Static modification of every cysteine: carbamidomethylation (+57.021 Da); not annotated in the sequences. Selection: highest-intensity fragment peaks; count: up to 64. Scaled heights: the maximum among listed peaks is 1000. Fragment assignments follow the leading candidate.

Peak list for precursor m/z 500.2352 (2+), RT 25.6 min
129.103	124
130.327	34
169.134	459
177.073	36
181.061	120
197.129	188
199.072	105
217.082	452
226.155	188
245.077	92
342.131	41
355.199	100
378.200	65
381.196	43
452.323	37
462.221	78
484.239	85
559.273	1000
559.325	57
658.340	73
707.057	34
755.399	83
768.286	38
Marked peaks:
  462.22 y4
  559.27 y5 +P
  658.34 y6 +V
  755.40 y7 +P
  378.20 y7²⁺
  245.08 b2 +DE
  342.13 b3 +P
  217.08 a2
  169.13 int(PV-CO)
  197.13 int(PV)
  226.16 int(PK)
  355.20 int(PKE)
  484.24 int(PKEE)
Proposed peptide: DEPVPKEEG
Estimated confidence: 0.99
Chemical formula: C42H66N10O18
Precursor mass error: +0.2 ppm
Cleavages seen: 4 of 8
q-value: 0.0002
Organism: Trichoplusia ni

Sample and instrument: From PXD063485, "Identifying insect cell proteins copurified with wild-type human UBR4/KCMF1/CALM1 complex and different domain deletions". Source organism: Trichoplusia ni. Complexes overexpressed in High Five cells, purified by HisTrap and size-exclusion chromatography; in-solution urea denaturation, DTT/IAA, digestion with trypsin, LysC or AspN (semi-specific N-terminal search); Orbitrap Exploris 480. Sample details: strain: High Five cells; material: purified recombinant human UBR4/KCMF1/CALM1 complex with copurified insect proteins; extract: HisTrap affinity and size-exclusion purification. Cleavage enzyme: Asp-N. Peptides were fragmented with HCD and the spectra were recorded on Orbitrap Exploris 480.